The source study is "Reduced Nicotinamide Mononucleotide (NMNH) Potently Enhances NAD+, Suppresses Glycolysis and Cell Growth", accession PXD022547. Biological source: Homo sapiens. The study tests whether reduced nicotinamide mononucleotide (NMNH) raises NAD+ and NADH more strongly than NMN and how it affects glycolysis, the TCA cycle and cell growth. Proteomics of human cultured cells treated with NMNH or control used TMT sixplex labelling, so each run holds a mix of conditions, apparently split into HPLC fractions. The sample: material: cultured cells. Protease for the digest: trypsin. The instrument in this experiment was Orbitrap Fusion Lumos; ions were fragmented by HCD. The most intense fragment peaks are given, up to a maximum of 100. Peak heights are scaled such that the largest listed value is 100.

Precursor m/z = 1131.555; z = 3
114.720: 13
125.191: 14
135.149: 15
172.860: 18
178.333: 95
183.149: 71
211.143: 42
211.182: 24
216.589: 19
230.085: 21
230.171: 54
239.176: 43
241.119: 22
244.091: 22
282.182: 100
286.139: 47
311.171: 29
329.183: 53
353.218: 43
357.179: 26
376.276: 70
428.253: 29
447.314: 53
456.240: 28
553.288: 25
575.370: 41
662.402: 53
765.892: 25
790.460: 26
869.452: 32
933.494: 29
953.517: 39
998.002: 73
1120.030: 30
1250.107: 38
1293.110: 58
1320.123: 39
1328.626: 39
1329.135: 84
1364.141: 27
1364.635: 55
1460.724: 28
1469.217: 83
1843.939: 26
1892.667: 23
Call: VADGLPLAASMQEDEQSGRDLQQYQSQAK[TMT6plex]
Reliability: 99%
Molecular formula: C139[13C]4H231N40[15N]O52S | Monoisotopic mass: 3391.6517 Da | Intensity explained: 71% | Species: Homo sapiens | Measured neutral mass: 3391.643 Da
Ion assignments: 183.149 int. LP-CO, 211.143 int. LP, 230.171 cleaved tag, 244.091 int. ADG, 282.182 int. PLA, 286.139 b3, 353.218 int. PLAA, 376.276 y1, 447.314 y2, 456.240 b5, 553.288 b6, 575.370 y3, 662.402 y4, 790.460 y5, 869.452 y13(2+), 933.494 y14(2+), 953.517 y6, 998.002 y15(2+), 1120.030 y17(2+), 1293.110 y20(2+), 1320.123 y21-NH3(2+), 1328.626 y21(2+), 1329.135 y21(2+) M+1, 1364.141 y22(2+), 1364.635 y22(2+) M+1, 1460.724 y24-NH3(2+), 1469.217 y24(2+)